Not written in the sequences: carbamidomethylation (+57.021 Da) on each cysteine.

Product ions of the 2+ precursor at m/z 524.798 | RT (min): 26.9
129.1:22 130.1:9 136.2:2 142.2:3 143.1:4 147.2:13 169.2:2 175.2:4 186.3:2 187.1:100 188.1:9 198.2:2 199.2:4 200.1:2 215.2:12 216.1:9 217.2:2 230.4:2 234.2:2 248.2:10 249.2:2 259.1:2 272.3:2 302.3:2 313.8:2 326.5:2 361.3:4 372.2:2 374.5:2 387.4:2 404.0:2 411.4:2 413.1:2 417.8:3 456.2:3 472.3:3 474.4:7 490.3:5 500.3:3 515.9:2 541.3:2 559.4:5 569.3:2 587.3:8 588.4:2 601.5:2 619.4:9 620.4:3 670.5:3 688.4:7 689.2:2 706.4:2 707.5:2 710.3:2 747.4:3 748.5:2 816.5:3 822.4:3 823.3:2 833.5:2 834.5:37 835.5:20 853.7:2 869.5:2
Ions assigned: 147.2 y1+, 248.2 y2+, 361.3 y3+, 490.3 y4+, 619.4 y5+, 747.4 y6+, 834.5 y7+, 417.8 y7++, 474.4 y8++, 215.2 b2+, 559.4 b5+, 688.4 b6+, 129.1 y1-H2O+, 472.3 y4-H2O+, 816.5 y7-H2O+, 670.5 b6-H2O+, 187.1 a2+, 515.9 p-H2O++, 620.4 y5+ isotope, 689.2 b6+ isotope, 835.5 y7+ isotope
Suggested sequence: TISKEEITK
Reliability: 99%
Modifications: none; Theoretical neutral mass: 1047.5812 Da; Explained intensity: 69%; Bonds covered: 8 of 8; Order not fixed by the main ion series: none

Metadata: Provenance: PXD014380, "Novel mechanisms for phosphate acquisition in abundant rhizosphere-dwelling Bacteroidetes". Species of origin: Flavobacterium sp. 316. Sample conditions: strain: DSM2064 (UW101); treatment: phosphate replete; dose: 1.4 mM KH2PO4; medium: Minimal A medium with glucose. The proteins underwent trypsin digestion. The instrument in this experiment was Orbitrap Fusion ETD. Fragments were measured at unit resolution, so match them within 0.5 m/z.